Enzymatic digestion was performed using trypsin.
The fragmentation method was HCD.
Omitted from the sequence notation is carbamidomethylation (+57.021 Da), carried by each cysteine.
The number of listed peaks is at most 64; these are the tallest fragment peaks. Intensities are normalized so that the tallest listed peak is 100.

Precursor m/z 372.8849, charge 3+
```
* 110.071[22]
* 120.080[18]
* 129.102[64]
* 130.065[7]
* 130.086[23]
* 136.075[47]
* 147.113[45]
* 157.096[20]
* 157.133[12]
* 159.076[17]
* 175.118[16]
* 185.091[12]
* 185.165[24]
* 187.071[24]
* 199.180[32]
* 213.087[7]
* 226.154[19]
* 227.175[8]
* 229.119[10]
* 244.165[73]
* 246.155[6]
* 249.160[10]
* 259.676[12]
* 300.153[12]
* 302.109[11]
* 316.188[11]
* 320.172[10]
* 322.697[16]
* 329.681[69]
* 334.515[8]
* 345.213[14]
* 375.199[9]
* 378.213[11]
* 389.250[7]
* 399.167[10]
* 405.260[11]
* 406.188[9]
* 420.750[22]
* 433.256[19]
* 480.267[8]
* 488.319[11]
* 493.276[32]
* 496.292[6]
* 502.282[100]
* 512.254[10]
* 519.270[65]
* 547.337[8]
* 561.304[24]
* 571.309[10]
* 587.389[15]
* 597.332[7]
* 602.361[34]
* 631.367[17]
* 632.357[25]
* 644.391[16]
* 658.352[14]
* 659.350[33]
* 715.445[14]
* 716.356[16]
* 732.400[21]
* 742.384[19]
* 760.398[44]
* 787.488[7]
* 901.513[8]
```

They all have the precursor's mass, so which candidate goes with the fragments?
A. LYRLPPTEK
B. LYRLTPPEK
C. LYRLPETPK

Best fit: C
How many b and y ions match? 5 for A, 5 for B and 7 for C.

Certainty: very strong, 99%
Fragment matches: y8 2+ (502.282), y2 (244.165), y1-H2O (129.102), immonium Y (136.075), y1 (147.113), y8-H2O 2+ (493.276), y1-NH3 (130.086), y7 2+ (420.750), b3 (433.256), y2-H2O (226.154), y3 (345.213), a3 (405.260), y5 (571.309), y4-NH3 2+ (229.119), a2 (249.160)